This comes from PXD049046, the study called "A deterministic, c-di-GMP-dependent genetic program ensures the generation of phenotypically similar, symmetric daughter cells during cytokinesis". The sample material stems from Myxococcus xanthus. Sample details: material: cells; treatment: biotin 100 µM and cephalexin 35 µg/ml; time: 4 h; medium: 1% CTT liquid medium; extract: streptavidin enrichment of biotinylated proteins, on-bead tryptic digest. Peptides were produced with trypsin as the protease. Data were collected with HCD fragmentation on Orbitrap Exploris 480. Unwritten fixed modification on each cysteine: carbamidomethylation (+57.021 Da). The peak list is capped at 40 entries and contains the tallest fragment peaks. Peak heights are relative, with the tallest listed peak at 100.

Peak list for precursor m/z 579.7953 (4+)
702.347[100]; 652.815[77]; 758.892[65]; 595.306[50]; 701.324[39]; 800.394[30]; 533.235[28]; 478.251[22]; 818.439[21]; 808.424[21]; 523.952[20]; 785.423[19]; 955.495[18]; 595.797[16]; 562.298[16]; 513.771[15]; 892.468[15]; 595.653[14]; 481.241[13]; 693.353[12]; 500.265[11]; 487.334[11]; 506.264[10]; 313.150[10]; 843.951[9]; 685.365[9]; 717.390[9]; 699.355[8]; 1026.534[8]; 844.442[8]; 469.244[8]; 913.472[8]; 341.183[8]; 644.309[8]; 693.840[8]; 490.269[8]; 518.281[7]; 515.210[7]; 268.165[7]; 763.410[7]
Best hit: YGPSGAPAVLVDYAHTDDALKR
Match confidence: 0.99
Close rivals: nothing close
Chemical formula: C103H158N28O33
Calculated mass: 2315.1546 Da
Explained intensity: 78%
Bond coverage: 12 of 21
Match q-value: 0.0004
Residues whose order the peaks leave open: Y1-A6, A19-R22
Annotated peaks: 487.33 y4 | 717.39 y6 | 818.44 y7 | 955.50 y8 | 478.25 y8^2 | 1026.53 y9 | 513.77 y9^2 | 595.31 y10^2 | 652.82 y11^2 | 702.35 y12^2 | 758.89 y13^2 | 506.26 y13^3 | 808.42 y14^2 | 843.95 y15^2 | 892.47 y16^2 | 533.24 b6 | 701.32 b8 | 800.39 b9 | 913.47 b10 | 469.24 y8-H2O^2 | 644.31 y11-NH3^2 | 693.84 y12-NH3^2 | 268.17 int PAV | 313.15 int PSGA | 481.24 int PSGAPA